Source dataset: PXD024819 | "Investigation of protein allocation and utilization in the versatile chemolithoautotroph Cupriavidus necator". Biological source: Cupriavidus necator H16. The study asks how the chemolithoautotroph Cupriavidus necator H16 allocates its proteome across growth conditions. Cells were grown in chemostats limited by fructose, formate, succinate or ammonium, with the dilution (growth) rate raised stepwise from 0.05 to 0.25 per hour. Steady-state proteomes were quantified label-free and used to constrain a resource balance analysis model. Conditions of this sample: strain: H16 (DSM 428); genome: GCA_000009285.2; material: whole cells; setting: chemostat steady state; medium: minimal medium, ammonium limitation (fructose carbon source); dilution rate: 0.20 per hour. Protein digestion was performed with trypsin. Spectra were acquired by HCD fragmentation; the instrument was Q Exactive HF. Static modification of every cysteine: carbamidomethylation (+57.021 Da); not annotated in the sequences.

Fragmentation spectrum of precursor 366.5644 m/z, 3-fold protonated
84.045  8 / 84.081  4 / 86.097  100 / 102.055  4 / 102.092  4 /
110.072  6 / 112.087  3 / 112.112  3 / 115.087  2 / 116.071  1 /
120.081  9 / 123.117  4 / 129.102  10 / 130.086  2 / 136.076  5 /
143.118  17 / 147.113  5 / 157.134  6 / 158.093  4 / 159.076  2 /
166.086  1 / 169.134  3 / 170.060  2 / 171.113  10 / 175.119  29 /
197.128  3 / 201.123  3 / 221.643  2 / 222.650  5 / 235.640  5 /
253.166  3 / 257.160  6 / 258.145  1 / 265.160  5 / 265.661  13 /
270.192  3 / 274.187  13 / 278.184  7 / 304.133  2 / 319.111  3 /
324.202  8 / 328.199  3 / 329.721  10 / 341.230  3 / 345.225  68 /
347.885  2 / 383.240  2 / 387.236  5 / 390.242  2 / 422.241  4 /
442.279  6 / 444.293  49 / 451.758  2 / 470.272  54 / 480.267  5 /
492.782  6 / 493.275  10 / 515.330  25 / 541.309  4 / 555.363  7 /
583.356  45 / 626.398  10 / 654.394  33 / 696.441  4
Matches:
1. IRAEIAVAVR (99%)
Formula: C48H88N16O13; Theoretical neutral mass: 1096.6717 Da; Share of listed intensity explained: 76%; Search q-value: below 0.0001; Neutral mass: 1096.671 Da; Order not shown by the fragments: I1-R2
Fragment matches:
86.097: immonium L/I
345.225: y3
470.272: b4
444.293: y4
583.356: b5
654.394: b6
175.119: y1
515.330: y5
143.118: int AV-CO
274.187: y2
171.113: int AV
626.398: a6
324.202: b3-NH3
84.045: immonium E-H2O
555.363: a5
442.279: a4
257.160: y2-NH3
222.650: y4(2+)
235.640: b4(2+)
158.093: y1-NH3
102.055: immonium E
270.192: b2
341.230: b3
328.199: y3-NH3
253.166: b2-NH3
112.087: immonium R-NH3